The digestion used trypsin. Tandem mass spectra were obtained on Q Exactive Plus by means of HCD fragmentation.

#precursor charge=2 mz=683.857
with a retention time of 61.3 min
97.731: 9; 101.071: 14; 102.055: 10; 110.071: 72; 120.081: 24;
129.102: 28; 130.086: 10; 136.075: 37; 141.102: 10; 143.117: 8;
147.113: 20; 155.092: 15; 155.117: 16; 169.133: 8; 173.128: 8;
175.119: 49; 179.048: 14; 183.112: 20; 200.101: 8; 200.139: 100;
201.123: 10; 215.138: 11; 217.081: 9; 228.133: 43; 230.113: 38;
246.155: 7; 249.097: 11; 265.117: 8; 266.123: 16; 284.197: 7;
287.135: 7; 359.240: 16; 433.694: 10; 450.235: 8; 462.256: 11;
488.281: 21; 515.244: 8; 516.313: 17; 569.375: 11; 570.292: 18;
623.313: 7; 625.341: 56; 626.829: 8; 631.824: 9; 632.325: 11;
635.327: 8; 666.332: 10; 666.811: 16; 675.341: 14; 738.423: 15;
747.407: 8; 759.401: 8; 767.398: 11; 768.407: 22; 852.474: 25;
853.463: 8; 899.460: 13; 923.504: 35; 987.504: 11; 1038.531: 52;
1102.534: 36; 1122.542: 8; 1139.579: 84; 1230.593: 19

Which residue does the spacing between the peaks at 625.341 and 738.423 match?
Delta = 113.082; match: leucine or isoleucine (L/I) (residue mass 113.084).

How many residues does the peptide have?
The peptide has 12 residues.

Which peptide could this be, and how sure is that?
NLTDANIHELAR
Certainty: 99%
Other possibilities: n/a

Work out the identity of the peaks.
200.139: a2
1139.579: y10
110.071: imm. H
625.341: y5
1038.531: y9
175.119: y1
228.133: b2
923.504: y8
852.474: y7
488.281: y4
570.292: y10++
359.240: y3
738.423: y6
675.341: precursor-NH3++
215.138: int(LT)
462.256: y8++
102.055: imm. E
217.081: int(TD)
1122.542: y10-NH3
626.829: y11++
515.244: b5
246.155: y2

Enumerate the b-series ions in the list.
b2 and b5.

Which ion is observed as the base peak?
The annotation at m/z 200.139 is a2, which stands for the first 2 residues (NL), charge 1+, minus CO.

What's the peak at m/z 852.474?
That's y7 at m/z 852.474, in other words the last 7 residues (NIHELAR), charge 1+.

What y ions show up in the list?
y1, y2, y3, y4, y5, y6, y7, y8, y9, y10 and y11.